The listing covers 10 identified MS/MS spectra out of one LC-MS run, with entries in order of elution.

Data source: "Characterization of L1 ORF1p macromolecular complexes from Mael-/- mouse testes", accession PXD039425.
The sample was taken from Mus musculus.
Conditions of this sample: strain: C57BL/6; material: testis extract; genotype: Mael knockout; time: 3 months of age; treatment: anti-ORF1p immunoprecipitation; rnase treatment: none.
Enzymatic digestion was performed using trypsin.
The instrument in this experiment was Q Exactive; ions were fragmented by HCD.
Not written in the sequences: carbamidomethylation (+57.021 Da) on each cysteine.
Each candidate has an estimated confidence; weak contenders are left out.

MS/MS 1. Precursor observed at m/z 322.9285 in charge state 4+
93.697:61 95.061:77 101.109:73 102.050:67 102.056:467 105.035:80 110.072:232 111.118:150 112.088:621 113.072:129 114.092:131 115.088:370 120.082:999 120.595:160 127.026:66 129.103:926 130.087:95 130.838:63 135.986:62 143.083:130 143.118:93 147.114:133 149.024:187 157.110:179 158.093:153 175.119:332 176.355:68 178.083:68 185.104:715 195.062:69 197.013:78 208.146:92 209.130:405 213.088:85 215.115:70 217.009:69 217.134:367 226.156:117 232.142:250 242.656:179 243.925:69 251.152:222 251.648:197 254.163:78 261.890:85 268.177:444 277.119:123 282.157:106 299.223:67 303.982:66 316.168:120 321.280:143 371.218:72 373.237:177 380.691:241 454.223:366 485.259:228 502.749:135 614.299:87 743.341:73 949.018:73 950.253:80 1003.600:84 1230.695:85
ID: KRPFEENRGR 99%
Fragment matches:
* 101.11 = a1
* 102.06 = E immonium
* 112.09 = R-NH3 immonium
* 120.08 = F immonium
* 130.09 = y3³⁺
* 157.11 = y1-H2O
* 158.09 = y1-NH3
* 175.12 = y1
* 215.12 = y2-NH3
* 232.14 = y2
* 251.65 = y4²⁺
* 268.18 = b2-NH3
* 316.17 = y5²⁺
* 371.22 = y3-NH3
* 380.69 = y6²⁺
* 454.22 = y7²⁺
* 485.26 = y4-NH3
* 502.75 = y8²⁺
* 614.30 = y5-NH3
* 743.34 = y6-NH3

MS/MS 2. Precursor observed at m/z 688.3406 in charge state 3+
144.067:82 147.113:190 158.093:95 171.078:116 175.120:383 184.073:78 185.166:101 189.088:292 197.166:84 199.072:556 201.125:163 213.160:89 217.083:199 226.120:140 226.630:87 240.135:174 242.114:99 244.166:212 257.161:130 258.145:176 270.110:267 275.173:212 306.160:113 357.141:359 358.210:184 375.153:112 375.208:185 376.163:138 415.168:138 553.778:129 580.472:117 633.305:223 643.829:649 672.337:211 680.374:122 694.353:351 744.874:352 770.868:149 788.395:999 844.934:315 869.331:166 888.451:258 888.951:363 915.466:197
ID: DTASLSTTPSESPRAQATSR 90%
Fragment matches:
* 158.09 = y1-NH3
* 175.12 = y1
* 189.09 = a2
* 199.07 = b2-H2O
* 201.13 = int. SL
* 217.08 = b2
* 270.11 = b3-H2O
* 357.14 = b4-H2O
* 375.15 = b4
* 643.83 = y12²⁺
* 694.35 = y13²⁺
* 744.87 = y14²⁺
* 788.40 = y15²⁺
* 844.93 = y16²⁺
* 888.45 = y17²⁺
* 888.95 = y17²⁺ M+1

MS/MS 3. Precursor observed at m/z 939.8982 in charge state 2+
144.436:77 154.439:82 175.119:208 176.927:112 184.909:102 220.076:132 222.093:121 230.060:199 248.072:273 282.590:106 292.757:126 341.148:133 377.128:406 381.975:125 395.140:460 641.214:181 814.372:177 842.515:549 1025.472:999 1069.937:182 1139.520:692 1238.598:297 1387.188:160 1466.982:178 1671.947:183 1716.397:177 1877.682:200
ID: CSFMDVNPNSHAEQSR 90%
Fragment matches:
* 175.12 = y1
* 220.08 = a2
* 230.06 = b2-H2O
* 248.07 = b2
* 377.13 = b3-H2O
* 395.14 = b3
* 641.21 = b5
* 814.37 = y7
* 1025.47 = y9
* 1139.52 = y10
* 1238.60 = y11

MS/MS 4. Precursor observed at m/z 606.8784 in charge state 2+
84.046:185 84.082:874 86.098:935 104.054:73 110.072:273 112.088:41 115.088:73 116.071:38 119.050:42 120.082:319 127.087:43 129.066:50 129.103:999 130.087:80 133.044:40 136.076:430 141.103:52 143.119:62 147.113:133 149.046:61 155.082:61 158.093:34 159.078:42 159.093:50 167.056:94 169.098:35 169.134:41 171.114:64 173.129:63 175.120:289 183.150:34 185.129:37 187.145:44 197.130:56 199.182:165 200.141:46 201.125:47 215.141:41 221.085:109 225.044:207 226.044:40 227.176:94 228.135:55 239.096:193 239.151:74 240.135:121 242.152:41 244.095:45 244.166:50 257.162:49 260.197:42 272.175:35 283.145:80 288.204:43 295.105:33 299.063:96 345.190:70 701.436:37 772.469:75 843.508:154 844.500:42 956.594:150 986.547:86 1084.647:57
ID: KQLAALTQAIR 99%
Fragment matches:
* 84.05 = Q-NH3 immonium
* 84.08 = K-NH3 immonium
* 86.10 = L/I immonium
* 112.09 = R-NH3 immonium
* 158.09 = y1-NH3
* 175.12 = y1
* 239.15 = b2-H2O
* 240.14 = b2-NH3
* 257.16 = b2
* 288.20 = y2
* 701.44 = y6
* 772.47 = y7
* 843.51 = y8
* 956.59 = y9
* 1084.65 = y10

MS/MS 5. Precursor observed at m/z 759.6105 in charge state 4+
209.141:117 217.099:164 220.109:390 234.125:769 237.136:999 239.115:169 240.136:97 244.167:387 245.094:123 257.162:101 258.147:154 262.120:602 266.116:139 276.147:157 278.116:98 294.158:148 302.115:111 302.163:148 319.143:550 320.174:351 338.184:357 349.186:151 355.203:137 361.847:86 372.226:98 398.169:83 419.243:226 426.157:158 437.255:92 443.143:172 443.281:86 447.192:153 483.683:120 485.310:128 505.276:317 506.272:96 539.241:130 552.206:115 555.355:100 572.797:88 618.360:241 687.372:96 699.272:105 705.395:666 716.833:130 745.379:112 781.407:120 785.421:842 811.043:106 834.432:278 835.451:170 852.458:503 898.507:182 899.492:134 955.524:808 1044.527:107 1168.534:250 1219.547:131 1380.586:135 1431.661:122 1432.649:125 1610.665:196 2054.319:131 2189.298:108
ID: VHTVPLDARDGNEAEPDDDHFSIGVSSR 90%
Fragment matches:
* 209.14 = a2
* 237.14 = b2
* 240.14 = int. SIG-H2O
* 258.15 = int. SIG
* 320.17 = b3-H2O
* 338.18 = b3
* 349.19 = y3
* 419.24 = b4-H2O
* 437.26 = b4
* 443.14 = int. PDDD
* 505.28 = y5
* 572.80 = b11-NH3²⁺
* 618.36 = y6
* 687.37 = y7-H2O
* 705.40 = y7
* 835.45 = y8-NH3
* 852.46 = y8
* 1431.66 = y13

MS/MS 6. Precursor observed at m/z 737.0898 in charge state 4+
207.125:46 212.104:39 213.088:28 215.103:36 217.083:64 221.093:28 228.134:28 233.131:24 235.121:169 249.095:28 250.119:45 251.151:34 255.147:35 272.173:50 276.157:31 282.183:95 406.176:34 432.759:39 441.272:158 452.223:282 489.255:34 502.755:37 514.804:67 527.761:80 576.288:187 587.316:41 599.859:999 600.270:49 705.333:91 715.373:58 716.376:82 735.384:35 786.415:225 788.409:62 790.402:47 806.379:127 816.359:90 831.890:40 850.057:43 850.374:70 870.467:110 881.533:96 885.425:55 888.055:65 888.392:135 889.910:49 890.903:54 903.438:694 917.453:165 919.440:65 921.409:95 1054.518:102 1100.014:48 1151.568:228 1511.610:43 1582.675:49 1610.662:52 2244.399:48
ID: ALVDTSCSSNRDCGASLPHMAQEVSPR 90%
Fragment matches:
* 255.15 = y2-NH3
* 272.17 = y2
* 527.76 = y9²⁺
* 576.29 = y10²⁺
* 587.32 = y5
* 715.37 = y6
* 786.42 = y7
* 816.36 = b8-H2O
* 888.06 = y24³⁺
* 888.39 = y24³⁺ M+1
* 917.45 = y8
* 921.41 = b9
* 1054.52 = y9
* 1100.01 = y20²⁺
* 1151.57 = y10

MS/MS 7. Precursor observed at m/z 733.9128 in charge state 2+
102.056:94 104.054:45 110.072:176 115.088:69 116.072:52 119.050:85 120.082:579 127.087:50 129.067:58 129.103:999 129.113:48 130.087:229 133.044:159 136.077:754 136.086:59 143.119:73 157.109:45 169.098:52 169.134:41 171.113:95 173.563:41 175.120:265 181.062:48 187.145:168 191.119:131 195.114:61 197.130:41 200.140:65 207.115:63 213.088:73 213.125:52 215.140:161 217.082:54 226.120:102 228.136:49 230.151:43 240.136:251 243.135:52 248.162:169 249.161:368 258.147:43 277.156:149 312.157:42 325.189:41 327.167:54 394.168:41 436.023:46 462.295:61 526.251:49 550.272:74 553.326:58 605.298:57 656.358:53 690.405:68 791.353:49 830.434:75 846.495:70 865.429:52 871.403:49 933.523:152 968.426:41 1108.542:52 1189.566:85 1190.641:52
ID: YLEKSGVLDTLTK 99%
Fragment matches:
* 102.06 = E immonium
* 129.10 = y1-H2O
* 130.09 = y1-NH3
* 136.08 = Y immonium
* 230.15 = y2-H2O
* 248.16 = y2
* 249.16 = a2
* 277.16 = b2
* 462.30 = y4
* 690.41 = y6
* 846.50 = y8
* 933.52 = y9
* 1190.64 = y11

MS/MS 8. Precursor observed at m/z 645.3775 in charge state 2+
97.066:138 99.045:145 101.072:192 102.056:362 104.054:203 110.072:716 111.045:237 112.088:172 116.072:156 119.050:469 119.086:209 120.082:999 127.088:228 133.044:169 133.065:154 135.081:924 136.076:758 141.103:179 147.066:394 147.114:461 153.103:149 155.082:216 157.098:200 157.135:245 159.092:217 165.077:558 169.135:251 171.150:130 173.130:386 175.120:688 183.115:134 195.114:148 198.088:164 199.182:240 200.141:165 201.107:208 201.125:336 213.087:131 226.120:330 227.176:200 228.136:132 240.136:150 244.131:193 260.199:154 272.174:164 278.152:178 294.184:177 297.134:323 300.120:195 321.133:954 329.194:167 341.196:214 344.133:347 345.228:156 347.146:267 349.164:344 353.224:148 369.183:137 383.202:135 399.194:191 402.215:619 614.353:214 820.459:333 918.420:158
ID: GVSLLPSDVKFK 90%
Fragment matches:
* 120.08 = F immonium
* 147.11 = y1
* 157.10 = b2
* 226.12 = b3-H2O
* 244.13 = b3
* 294.18 = y2
* 402.22 = y7-NH3²⁺
* 820.46 = y7

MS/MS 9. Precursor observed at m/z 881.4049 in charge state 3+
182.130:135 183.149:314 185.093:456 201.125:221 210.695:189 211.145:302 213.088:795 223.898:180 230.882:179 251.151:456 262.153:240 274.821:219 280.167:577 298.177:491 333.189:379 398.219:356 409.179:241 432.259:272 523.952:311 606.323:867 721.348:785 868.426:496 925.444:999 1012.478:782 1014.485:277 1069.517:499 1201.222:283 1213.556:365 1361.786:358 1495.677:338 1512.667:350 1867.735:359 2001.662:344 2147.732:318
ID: ASFPSILSDPDPDSSNSGFDSSVASR 90%
Fragment matches:
* 185.09 = int. PS
* 201.13 = int. SI
* 213.09 = int. DP
* 262.15 = y2
* 280.17 = int. PSI-H2O
* 298.18 = int. PSI
* 333.19 = y3
* 432.26 = y4
* 606.32 = y6
* 721.35 = y7
* 868.43 = y8
* 925.44 = y9
* 1012.48 = y10
* 1213.56 = y12
* 1512.67 = y15

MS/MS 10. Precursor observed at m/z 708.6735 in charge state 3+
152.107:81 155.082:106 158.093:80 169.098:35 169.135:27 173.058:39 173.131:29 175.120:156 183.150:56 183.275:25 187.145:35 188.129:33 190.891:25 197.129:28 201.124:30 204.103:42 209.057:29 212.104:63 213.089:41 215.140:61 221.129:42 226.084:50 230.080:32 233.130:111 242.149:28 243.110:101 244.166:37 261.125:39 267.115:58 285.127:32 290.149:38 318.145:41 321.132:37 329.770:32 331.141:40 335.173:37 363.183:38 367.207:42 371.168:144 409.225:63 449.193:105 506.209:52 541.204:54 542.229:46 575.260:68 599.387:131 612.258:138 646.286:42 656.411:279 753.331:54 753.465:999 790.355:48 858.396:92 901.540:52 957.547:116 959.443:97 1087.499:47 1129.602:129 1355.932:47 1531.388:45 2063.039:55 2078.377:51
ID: NQQFGPYCGDGFPGPLTIR 99%
Fragment matches:
* 155.08 = int. GP
* 158.09 = y1-NH3
* 173.06 = int. GD
* 175.12 = y1
* 187.15 = int. LT-CO
* 197.13 = int. LT-H2O
* 215.14 = int. LT
* 226.08 = b2-NH3
* 230.08 = int. GDG
* 233.13 = int. PY-CO
* 243.11 = b2
* 261.13 = int. PY
* 318.15 = int. GPY
* 371.17 = b3
* 575.26 = b5
* 599.39 = y5
* 656.41 = y6
* 753.47 = y7
* 957.55 = y9
* 1129.60 = y11